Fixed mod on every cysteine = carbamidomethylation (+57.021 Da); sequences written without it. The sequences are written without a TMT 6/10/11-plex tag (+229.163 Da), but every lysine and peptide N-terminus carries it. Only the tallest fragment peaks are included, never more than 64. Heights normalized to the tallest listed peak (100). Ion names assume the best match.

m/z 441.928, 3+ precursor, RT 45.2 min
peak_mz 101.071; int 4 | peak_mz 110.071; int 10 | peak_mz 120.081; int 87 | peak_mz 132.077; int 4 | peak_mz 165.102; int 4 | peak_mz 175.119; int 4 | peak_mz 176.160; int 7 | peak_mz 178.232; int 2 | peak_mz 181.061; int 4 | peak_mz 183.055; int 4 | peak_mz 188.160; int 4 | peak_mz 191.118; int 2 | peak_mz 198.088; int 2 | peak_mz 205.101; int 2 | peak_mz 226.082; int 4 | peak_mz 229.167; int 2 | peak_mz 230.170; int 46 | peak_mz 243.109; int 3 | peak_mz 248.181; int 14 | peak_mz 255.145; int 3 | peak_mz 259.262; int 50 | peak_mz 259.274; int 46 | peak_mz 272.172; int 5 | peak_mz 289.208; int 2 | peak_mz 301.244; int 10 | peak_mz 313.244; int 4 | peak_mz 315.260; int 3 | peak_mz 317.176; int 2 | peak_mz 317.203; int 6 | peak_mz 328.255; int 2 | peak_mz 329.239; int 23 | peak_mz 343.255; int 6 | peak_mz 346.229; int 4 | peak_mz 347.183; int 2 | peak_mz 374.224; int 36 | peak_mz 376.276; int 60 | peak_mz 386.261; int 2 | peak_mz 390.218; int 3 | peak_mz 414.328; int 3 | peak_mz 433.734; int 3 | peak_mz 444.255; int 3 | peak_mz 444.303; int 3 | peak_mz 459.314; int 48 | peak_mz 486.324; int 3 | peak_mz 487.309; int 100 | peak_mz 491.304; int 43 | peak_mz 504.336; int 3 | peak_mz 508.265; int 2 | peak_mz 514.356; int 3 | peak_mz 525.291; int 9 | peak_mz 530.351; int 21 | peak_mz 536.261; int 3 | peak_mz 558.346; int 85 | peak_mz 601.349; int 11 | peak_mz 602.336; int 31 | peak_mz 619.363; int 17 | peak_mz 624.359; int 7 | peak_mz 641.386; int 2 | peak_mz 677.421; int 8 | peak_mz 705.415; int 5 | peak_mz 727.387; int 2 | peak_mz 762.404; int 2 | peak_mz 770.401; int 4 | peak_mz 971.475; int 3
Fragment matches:
mz,ion
101.071,imm Q
120.081,imm F
230.170,whole tag
289.208,a1
317.203,b1
346.229,a2
374.224,b2
376.276,y1
459.314,a3
487.309,b3
491.304,y2
530.351,a4
558.346,b4
601.349,y3-H2O
602.336,y3-NH3
619.363,y3
677.421,a5
705.415,b5
Leading candidate: SGLAFQDK (confidence 0.99)
Modified residues: only the fixed ones; Matched intensity: 68%; Backbone bonds with an ion: 7 of 7; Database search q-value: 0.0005; From protein: Uncharacterized protein YjaZ (yjaZ, O31596); Taxon: Bacillus subtilis; Precursor neutral mass: 1322.762 Da

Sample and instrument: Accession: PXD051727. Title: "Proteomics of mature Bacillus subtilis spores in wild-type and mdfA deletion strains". This one is from Bacillus subtilis PY79. Sample details: strain: PY79; material: mature spores; extract: high pH reversed-phase peptide fraction; fraction: 5. Digestion enzyme: trypsin. Acquisition was done on Orbitrap Fusion.